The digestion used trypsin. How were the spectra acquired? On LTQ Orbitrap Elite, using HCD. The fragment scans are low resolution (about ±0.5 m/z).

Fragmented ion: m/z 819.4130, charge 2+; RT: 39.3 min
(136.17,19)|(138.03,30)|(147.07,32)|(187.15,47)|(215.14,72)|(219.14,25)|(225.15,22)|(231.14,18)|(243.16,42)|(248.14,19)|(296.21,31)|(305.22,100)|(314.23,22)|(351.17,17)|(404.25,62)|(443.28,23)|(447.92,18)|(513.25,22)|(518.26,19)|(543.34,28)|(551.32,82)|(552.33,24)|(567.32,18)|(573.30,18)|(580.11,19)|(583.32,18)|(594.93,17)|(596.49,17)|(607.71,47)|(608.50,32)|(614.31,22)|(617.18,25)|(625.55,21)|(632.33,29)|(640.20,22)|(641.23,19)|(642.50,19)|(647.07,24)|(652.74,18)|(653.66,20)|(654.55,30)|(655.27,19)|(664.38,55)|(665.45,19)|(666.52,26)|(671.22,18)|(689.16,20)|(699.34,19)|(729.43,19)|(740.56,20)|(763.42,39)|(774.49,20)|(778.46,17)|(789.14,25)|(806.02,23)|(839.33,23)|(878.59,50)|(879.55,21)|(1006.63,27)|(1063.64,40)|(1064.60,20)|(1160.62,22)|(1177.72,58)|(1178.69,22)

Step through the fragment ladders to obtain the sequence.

Precursor m/z = 819.4130, charge = 2+, neutral mass = 1636.811 Da.

Start at 19.018 (water plus a proton) and follow the y series from the C-terminus:
y1 147.07: +128.05 = K/Q
y2 248.14: +101.07 = T
y3 305.22: +57.08 = G
y4 404.25: +99.03 = V
y5 551.32: +147.07 = F
y6 664.38: +113.06 = L/I
y7 763.42: +99.04 = V
y8 878.59: +115.17 = D
y9 1006.63: +128.04 = K/Q
y10 1063.64: +57.01 = G
y11 1177.72: +114.08 = N
From: last y ion; to: whole peptide (MH+); difference: 460.10 = an unread stretch

We read the b series from the N-terminus, starting from a proton (1.007):
b2 243.16: +242.15 = a mass that would fit E + L/I, or K/Q + N
b3 314.23: +71.07 = A
b(n) 632.33: +318.10 = an unread stretch

From b 314.23, y 1177.72 and the neutral mass: 146.88 = tentatively F, or M(+15.99)

Combined: {242.15}A{146.88}NG(K/Q)DVLFVGT(K/Q). These steps give only the mass of each gap. Leu and Ile weigh the same, so both are written L.

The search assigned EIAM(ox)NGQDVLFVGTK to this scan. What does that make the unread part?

242.15: EI, 242.127 by calculation
146.88: M(ox), 147.035 by calculation
Calculated mass 1636.813 Da; observed 1636.811 Da.

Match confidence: confident, 99%
Annotation:
y1: 147.07
a2: 215.14
b2-18: 225.15
y2-17: 231.14
b2: 243.16
y2: 248.14
b3-18: 296.21
y3: 305.22
b3: 314.23
y4: 404.25
b4-18: 443.28
y5: 551.32
y5 M+1: 552.33
b6-18: 614.31
b6: 632.33
y6: 664.38
y6 M+1: 665.45
y7: 763.42
y8: 878.59
y8 M+1: 879.55
y9: 1006.63
y10: 1063.64
y10 M+1: 1064.60
y11-17: 1160.62
y11: 1177.72
y11 M+1: 1178.69